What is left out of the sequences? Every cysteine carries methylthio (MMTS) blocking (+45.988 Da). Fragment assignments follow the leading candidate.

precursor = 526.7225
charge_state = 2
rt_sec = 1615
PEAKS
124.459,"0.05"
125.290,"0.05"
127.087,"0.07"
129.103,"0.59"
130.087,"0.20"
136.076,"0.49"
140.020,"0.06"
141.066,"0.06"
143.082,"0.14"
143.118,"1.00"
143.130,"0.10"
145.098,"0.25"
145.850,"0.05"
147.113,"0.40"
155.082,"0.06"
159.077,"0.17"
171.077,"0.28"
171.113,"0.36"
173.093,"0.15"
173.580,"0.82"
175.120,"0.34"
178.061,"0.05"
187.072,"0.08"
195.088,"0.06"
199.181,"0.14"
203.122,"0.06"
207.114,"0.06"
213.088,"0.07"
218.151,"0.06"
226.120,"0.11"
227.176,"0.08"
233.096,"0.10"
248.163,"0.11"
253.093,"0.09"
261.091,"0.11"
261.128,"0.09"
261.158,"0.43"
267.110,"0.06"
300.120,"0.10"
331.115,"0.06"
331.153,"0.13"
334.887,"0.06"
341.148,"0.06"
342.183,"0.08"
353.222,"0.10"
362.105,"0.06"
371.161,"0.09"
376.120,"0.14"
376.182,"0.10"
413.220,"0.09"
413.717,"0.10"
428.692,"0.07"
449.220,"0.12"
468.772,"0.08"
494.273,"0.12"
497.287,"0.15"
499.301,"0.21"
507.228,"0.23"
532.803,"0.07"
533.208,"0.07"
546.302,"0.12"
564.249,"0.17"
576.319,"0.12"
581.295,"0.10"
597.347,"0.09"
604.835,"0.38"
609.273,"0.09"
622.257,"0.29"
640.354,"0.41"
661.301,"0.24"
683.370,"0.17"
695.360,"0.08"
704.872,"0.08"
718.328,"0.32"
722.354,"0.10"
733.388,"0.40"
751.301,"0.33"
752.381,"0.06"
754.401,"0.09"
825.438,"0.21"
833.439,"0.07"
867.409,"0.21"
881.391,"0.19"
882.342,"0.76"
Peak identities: y1 +K (147.11), y2 +N (261.16), y3 +D (376.18), y4 +M (507.23), y5 +D (622.26), y6 +E (751.30), y7 +M (882.34), b2 +AV (171.11), y1-H2O (129.10), y1-NH3 (130.09), a2 (143.12), internal DMD (362.11), internal MED (376.12)
Interpretation: AVMEDMDNK, firm, 99%
PTMs: none | Calculated monoisotopic mass: 1051.4314 Da | Error: -0.9 ppm | Cleavages seen: 7 of 8 | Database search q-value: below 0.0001 | Source protein: Palmitoyl protein thioesterase-like protein (9530002B09Rik, Q8R2F8) | Stretches of unproven order: A1-V2

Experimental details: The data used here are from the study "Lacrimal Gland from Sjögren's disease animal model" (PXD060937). Taxonomy: Mus musculus. Sample details: material: lacrimal gland; strain: NOR/LtJ (NOD-derived); health: Sjögren's disease model (dry eye); time: 38 weeks of age; extract: urea lysate, S-Trap tryptic digest. Digest: trypsin. Measured on Orbitrap Fusion ETD (HCD).